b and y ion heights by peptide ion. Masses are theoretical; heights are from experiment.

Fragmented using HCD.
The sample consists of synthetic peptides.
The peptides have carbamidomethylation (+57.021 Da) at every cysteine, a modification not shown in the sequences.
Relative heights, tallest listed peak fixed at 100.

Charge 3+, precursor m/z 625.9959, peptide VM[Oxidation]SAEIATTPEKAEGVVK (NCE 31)
147.113 38 y1
246.181 26 y2
247.111 58 b2
334.143 15 b3
402.271 15 y4
405.180 3 b4
478.774 61 y9^2
529.298 17 y10^2
531.314 4 y5
534.223 9 b5
579.822 10 y11^2
615.340 31 y12^2
647.307 8 b6
671.882 38 y13^2
730.446 13 y7
736.404 23 y14^2
766.369 3 b15^2
771.922 24 y15^2
815.438 99 y16^2
859.488 8 y8
888.956 19 y17^2
956.541 100 y9
1057.589 23 y10
1158.636 26 y11
1229.674 31 y12
1342.758 8 y13

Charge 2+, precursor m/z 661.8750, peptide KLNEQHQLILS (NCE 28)
219.134 8 y2
242.186 1 b2
332.218 1 y3
375.698 1 b6^2
439.728 50 b7^2
485.272 2 b4
496.270 100 b8^2
552.812 81 b9^2
609.354 30 b10^2
613.330 1 b5
710.420 1 y6
750.389 7 b6
878.448 4 b7
991.532 7 b8
1104.616 5 b9

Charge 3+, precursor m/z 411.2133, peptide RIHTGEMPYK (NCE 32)
147.113 61 y1
204.129 15 b3^2
254.653 8 b4^2
270.192 20 b2
283.164 14 b5^2
310.176 24 y2
347.685 100 b6^2
407.229 65 y3
413.205 29 b7^2
538.269 13 y4
543.263 4 b9^2
565.320 6 b5
694.363 48 b6
724.333 16 y6
825.404 33 b7

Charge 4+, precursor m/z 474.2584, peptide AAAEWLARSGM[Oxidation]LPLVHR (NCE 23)
143.081 40 b2
175.119 2 y1
214.119 6 b3
311.195 20 y5^2
312.178 4 y2
343.161 3 b4
367.737 3 y6^2
411.246 9 y3
418.236 7 y11^3
455.931 6 y12^3
513.282 3 y9^2
517.957 47 y13^3
524.330 6 y4
560.972 17 y14^3
580.779 8 b11^2
584.651 100 y15^3
591.332 5 y10^2
608.330 27 y16^3
621.383 39 y5
626.851 30 y11^2
637.322 1 b12^2
683.393 34 y12^2
734.467 2 y6
776.432 41 y13^2
840.954 5 y14^2

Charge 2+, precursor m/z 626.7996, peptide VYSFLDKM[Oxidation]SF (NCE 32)
166.086 33 y1
253.118 25 y2
263.139 100 b2
350.171 34 b3
378.683 2 y6^2
400.154 21 y3
452.218 5 y7^2
497.239 2 b4
528.249 37 y4
577.265 1 y9^2
610.324 2 b5
643.276 52 y5
725.350 3 b6
756.360 46 y6
853.445 4 b7
903.428 22 y7
990.460 66 y8
1000.481 7 b8
1087.513 2 b9
1153.523 12 y9

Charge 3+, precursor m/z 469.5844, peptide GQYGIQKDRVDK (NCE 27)
147.113 4 y1
186.087 22 b2
349.151 1 b3
444.749 4 y7^2
501.291 3 y8^2
517.309 2 y4
529.801 30 y9^2
611.333 100 y10^2
630.820 4 b11^2
632.336 3 y5
760.431 3 y6
888.490 3 y7

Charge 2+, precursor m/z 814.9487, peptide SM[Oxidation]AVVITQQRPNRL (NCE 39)
235.075 25 b2
288.203 6 y2
306.112 29 b3
405.180 14 b4
456.262 10 y7^2
499.299 27 y4
506.786 6 y8^2
612.862 6 y10^2
697.915 8 y12^2
718.380 4 b7
783.458 100 y6
911.517 4 y7
1012.565 12 y8
1125.649 10 y9
1224.717 6 y10

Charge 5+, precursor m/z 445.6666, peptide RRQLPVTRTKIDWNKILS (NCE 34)
106.050 46 y1
157.108 6 b2^2
219.134 16 y2
221.138 8 b3^2
277.680 15 b4^2
313.210 2 b2
326.206 2 b5^2
336.546 5 b8^3
370.228 5 b9^3
375.740 3 b6^2
412.926 30 b10^3
450.621 9 b11^3
460.313 6 y4
488.963 100 b12^3
504.315 2 b8^2
525.307 4 y13^3
550.990 30 b13^3
554.839 4 b9^2
589.004 78 b14^3
595.352 13 y15^3
618.886 4 b10^2
631.703 21 b15^3
669.397 6 b16^3
732.942 14 b12^2
883.003 6 b14^2